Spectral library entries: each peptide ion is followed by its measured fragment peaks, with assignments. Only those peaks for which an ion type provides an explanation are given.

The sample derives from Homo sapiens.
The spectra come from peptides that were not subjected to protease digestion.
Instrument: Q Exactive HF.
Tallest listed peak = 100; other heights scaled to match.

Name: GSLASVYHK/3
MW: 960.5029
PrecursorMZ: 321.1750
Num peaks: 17
72.0813 24 V immonium
74.0603 10 y1++
84.0812 29 K-NH3 immonium
86.0967 100 L/I immonium
110.0716 24 H immonium
117.0658 15 a2
129.1023 24 y1-H2O
130.0864 7 y1-NH3
136.0755 8 Y immonium
145.0605 9 b2
147.1125 11 y1
240.1337 6 b3-H2O
266.1586 8 y2-H2O
284.1711 17 y2
447.2334 9 y3
633.3336 10 y5
704.3704 6 y6
Posterior probability: 99%